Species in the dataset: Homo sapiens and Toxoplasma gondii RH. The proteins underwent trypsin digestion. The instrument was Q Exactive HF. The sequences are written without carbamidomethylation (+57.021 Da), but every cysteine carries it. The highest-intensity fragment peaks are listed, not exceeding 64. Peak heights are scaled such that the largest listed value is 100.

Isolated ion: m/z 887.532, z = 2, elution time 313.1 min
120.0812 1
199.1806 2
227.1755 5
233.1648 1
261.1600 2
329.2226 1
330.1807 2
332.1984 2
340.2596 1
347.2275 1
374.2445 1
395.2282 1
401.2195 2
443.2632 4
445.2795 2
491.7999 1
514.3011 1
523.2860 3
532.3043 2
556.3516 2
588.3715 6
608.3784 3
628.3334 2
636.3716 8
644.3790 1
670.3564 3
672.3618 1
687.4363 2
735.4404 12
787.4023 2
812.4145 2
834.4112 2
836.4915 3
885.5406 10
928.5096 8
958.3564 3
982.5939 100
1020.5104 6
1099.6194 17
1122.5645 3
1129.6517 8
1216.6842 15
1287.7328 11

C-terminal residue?
That is lysine (K).

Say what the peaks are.
y3 +VTK at 347.2275, y6 +GAL at 588.3715, y7 +V at 687.4363, y9 +PT at 885.5406, y10 +P at 982.5939, y10^2+ at 491.7999, y11 +F at 1129.6517, y12 +S at 1216.6842, y13 +A at 1287.7328, b2 +IL at 227.1755, b3 +L at 340.2596, a2 at 199.1806, internal LF-28 at 233.1648, internal LF at 261.1600, internal LFA at 332.1984, internal LLF at 374.2445, internal PPTV at 395.2282, internal LLFA at 445.2795, internal PPTVGA at 523.2860, imm(F) at 120.0812

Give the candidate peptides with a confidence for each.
{"ILLFASFPPTVGALVTK": 0.99}

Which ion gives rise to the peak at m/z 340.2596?
m/z 340.2596 is b3: the first 3 residues (ILL), charge 1+.

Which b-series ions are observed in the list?
b2 and b3.